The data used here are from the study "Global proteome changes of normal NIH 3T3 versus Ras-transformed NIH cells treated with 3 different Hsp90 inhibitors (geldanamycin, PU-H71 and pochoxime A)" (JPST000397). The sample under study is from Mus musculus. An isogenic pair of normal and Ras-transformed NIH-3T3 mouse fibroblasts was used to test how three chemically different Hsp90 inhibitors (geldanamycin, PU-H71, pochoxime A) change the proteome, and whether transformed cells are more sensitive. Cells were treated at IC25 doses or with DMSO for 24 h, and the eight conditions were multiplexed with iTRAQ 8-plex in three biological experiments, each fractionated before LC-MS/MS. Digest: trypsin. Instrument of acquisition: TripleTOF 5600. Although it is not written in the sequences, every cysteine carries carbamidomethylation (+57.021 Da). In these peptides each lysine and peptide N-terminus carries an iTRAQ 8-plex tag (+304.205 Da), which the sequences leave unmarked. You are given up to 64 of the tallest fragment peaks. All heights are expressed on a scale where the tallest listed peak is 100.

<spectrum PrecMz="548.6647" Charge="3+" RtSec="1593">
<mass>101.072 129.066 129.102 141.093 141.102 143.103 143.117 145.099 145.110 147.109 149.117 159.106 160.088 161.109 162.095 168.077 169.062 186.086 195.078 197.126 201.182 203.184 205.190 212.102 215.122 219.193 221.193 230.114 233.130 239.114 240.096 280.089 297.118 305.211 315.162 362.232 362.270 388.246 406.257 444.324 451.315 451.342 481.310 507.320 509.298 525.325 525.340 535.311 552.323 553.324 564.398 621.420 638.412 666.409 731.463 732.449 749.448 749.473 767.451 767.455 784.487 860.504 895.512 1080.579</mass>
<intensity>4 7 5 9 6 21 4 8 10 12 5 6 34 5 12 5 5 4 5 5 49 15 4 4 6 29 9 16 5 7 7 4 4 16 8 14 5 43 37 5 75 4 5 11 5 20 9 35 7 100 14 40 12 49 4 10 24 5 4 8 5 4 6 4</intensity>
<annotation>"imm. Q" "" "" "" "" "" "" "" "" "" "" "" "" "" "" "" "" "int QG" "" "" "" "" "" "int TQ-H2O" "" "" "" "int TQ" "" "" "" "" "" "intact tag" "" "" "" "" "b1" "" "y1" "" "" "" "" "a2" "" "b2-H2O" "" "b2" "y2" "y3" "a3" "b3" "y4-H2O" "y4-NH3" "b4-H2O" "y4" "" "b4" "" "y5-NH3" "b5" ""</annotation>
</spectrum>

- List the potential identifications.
  - TFITQQGIK, probability 99%

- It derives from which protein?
  AP-2 complex subunit mu (Ap2m1, P84091), residues 131 to 139.

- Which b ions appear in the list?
  b1, b2, b3, b4 and b5.

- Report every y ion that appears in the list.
  y1, y2, y3 and y4.